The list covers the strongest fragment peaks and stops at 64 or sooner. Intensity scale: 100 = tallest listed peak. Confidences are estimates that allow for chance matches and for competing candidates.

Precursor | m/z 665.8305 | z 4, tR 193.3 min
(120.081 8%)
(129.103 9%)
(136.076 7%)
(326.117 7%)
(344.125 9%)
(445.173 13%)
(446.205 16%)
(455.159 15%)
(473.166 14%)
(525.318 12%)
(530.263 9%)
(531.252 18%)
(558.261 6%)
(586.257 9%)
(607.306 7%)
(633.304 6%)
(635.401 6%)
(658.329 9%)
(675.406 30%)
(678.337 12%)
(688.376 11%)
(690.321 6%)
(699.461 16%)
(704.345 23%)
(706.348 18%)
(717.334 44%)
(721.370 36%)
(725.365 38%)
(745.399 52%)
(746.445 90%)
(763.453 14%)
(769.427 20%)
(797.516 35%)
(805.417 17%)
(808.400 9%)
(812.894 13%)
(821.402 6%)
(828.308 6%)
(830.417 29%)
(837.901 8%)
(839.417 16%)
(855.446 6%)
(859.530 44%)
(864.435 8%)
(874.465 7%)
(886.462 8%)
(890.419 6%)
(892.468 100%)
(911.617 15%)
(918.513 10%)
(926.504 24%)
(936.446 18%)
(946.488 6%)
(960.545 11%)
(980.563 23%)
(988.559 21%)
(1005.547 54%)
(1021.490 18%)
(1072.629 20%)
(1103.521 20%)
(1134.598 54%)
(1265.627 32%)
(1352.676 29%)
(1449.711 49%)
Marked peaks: 120.08: immonium F, 129.10: y1-H2O, 136.08: immonium Y, 445.17: int EPSM, 446.21: int PAYN, 525.32: y5, 558.26: int PSMEI, 688.38: y6, 704.35: b6-NH3, 721.37: b6, 725.37: y13++, 745.40: y7, 892.47: y8, 1005.55: y9, 1134.60: y10, 1265.63: y11, 1352.68: y12, 1449.71: y13
Top candidate: FKPAYNPYTEPSMEIFGYHAGLK (probable, 90%)
Matched intensity: 42%; Protein match: phenylalanine--tRNA ligase (BN1205_062610, B9PWD9); Protein positions: 443-465; Residues whose order the peaks leave open: F1-N6, P7-E10, H19-K23

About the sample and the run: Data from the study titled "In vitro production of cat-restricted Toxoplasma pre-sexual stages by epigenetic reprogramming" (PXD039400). The study covers Homo sapiens and Toxoplasma gondii RH. Sample conditions: strain: RH AP2XII-1 mAID / AP2XI-2 mAID; material: infected human foreskin fibroblast cells; genotype: AP2XII-1 and AP2XI-2 conditional double knockdown (auxin-inducible degron); treatment: indole-3-acetic acid (AP2 depletion); time: 48 h; medium: DMEM with 10% fetal bovine serum. Protease: trypsin. The measurements were made on Q Exactive HF.